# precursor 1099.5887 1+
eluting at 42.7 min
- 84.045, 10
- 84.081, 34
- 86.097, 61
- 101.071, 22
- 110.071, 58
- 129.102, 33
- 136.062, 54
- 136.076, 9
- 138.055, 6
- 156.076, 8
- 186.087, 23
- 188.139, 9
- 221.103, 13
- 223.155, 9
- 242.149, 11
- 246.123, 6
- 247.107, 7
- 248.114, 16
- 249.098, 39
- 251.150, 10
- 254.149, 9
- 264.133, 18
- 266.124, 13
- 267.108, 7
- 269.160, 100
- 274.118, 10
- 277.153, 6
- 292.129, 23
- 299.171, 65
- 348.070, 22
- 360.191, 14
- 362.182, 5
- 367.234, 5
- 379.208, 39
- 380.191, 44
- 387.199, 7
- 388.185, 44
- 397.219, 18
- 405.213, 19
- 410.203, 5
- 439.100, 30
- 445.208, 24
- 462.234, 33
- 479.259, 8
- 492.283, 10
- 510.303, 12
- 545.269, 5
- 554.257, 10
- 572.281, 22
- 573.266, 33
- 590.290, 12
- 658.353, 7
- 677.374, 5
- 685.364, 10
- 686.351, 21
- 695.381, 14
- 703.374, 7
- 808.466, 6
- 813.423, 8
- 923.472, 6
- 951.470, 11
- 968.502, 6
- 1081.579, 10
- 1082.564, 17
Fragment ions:
mz,ion
84.045,immonium Q-17
86.097,immonium L/I
101.071,a1
110.071,immonium H
136.076,immonium Y
186.087,int. GQ
242.149,int. QI
251.150,y2-18
264.133,a2
266.124,int. QH
269.160,y2
277.153,int. YL
292.129,b2
299.171,int. LGQ
379.208,y3-18
397.219,y3
405.213,b3
445.208,b4-17
462.234,b4
510.303,y4
572.281,b5-18
573.266,b5-17
590.290,b5
685.364,b6-18
686.351,b6-17
695.381,y6
703.374,b6
808.466,y7
813.423,b7-18
951.470,b8-17
1081.579,precursor-18
1082.564,precursor-17
Top candidate: QYLGQIQHI
Conf.: 99%
Formula: C50H78N14O14
Calculated monoisotopic mass: 1098.5822 Da
Error: -0.7 ppm
Share of listed intensity explained: 60%
Protein's organism: Homo sapiens
Measured neutral mass: 1098.581 Da
Residues whose order the peaks leave open: Q1-Y2, H8-I9

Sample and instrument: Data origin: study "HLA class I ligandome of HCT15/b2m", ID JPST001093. Species of origin: Homo sapiens. Immunopeptidomics study profiling the HLA class I ligandome (peptides presented by HLA class I) of the colorectal cancer cell line HCT15 carrying beta-2-microglobulin (HCT15/b2m). HLA class I complexes were immunoprecipitated with the W6/32 antibody and the eluted peptides analysed by LC-MS/MS; a single run is deposited. No protease step here; the peptides were measured undigested. Mass spectrometer: Q Exactive.